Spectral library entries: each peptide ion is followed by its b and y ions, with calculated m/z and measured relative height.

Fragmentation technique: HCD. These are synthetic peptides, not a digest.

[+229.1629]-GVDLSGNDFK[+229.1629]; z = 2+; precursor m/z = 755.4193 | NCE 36
287.1917|140 <b1>,
376.2757|400 <y1>,
386.2601|180 <b2>,
501.2870|999 <b3>,
523.3442|619 <y2>,
614.3711|180 <b4>,
638.3711|90 <y3>,
701.4031|130 <b5>,
752.4140|40 <y4>,
758.4246|40 <b6>,
809.4355|180 <y5>,
872.4675|50 <b7>,
896.4675|190 <y6>,
987.4944|390 <b8>,
1009.5516|390 <y7>,
1124.5785|170 <y8>,
1134.5629|60 <b9>

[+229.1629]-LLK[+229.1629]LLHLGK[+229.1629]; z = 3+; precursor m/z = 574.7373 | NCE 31
342.2237|250 <y4 2+>,
343.2543|80 <b1>,
376.2757|70 <y1>,
398.7657|30 <y5 2+>,
407.3018|140 <b3 2+>,
433.2972|569 <y2>,
456.3383|40 <b2>,
463.8438|380 <b4 2+>,
520.3858|999 <b5 2+>,
546.3813|470 <y3>,
588.9153|859 <b6 2+>,
633.9368|80 <y7 2+>,
645.4573|440 <b7 2+>,
673.9680|50 <b8 2+>,
683.4402|599 <y4>,
690.4788|190 <y8 2+>,
796.5242|130 <y5>,
813.5963|20 <b3>,
909.6083|50 <y6>,
926.6803|50 <b4>,
1039.7644|140 <b5>,
1176.8232|20 <b6>

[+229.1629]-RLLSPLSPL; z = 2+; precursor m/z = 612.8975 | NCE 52
132.1019|20 <y1>,
229.1547|999 <y2>,
316.1867|40 <y3>,
350.2394|80 <b4 2+>,
386.2713|340 <b1>,
398.7657|80 <b5 2+>,
499.3554|70 <b2>,
612.4395|60 <b3>,
699.4715|50 <b4>,
796.5242|20 <b5>,
909.6083|10 <b6>

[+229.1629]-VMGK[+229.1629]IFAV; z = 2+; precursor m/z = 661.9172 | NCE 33
189.1234|20 <y2>,
329.2386|490 <b1>,
336.1918|10 <y3>,
432.2812|20 <y6 2+>,
437.7829|260 <b4 2+>,
460.2791|170 <b2>,
494.3249|549 <b5 2+>,
517.3006|40 <b3>,
567.8591|999 <b6 2+>,
603.3777|869 <b7 2+>,
863.5552|130 <y6>,
874.5585|20 <b4>,
987.6425|20 <b5>,
994.5957|320 <y7>

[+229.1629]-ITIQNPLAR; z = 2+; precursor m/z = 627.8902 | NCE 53
175.1190|859 <y1>,
246.1561|140 <y2>,
343.2543|639 <b1>,
359.2401|20 <y3>,
444.3019|999 <b2>,
456.2929|210 <y4>,
557.3860|420 <b3>,
570.3358|40 <y5>,
685.4446|370 <b4>,
698.3944|20 <y6>,
799.4875|150 <b5>,
811.4785|20 <y7>,
912.5261|20 <y8>

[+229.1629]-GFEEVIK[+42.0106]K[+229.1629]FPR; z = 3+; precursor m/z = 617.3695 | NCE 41
175.1190|210 <y1>,
272.1717|290 <y2>,
287.1917|190 <b1>,
388.7527|60 <y4 2+>,
419.2401|150 <y3>,
434.2601|200 <b2>,
473.8054|120 <y5 2+>,
530.3475|80 <y6 2+>,
563.3027|390 <b3>,
579.8817|200 <y7 2+>,
644.4030|130 <y8 2+>,
692.3453|999 <b4>,
708.9243|110 <y9 2+>,
716.4342|350 <b8 2+>,
776.4980|200 <y4>,
782.4584|130 <y10 2+>,
789.9684|100 <b9 2+>,
791.4137|579 <b5>,
838.4948|220 <b10 2+>,
904.4977|220 <b6>,
946.6036|210 <y5>,
1059.6876|120 <y6>,
1074.6033|140 <b7>,
1158.7560|90 <y7>,
1287.7986|40 <y8>

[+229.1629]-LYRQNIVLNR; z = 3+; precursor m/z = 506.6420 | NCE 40
175.1190|999 <y1>,
289.1619|200 <y2>,
331.7130|240 <b3 2+>,
343.2543|529 <b1>,
364.7243|10 <y6 2+>,
395.7423|70 <b4 2+>,
402.2459|619 <y3>,
452.7637|739 <b5 2+>,
501.3144|949 <y4>,
506.3176|519 <b2>,
506.8042|60 <y8 2+>,
509.3058|569 <b6 2+>,
558.8400|440 <b7 2+>,
588.3358|140 <y9 2+>,
614.3984|300 <y5>,
615.3820|210 <b8 2+>,
662.4187|180 <b3>,
672.4035|280 <b9 2+>,
728.4413|320 <y6>,
790.4773|40 <b4>,
856.4999|270 <y7>,
904.5202|80 <b5>,
1017.6043|70 <b6>,
1116.6727|70 <b7>

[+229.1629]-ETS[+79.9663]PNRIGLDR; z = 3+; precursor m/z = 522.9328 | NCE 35
175.1190|390 <y1>,
290.1459|20 <y2>,
359.2128|60 <b1>,
365.2219|40 <y6 2+>,
403.2299|20 <y3>,
422.2434|10 <y7 2+>,
460.2514|220 <y4>,
470.7698|999 <y8 2+>,
497.7314|60 <b6 2+>,
554.2690|20 <y9 2+>,
573.3355|140 <y5>,
696.8397|50 <b10 2+>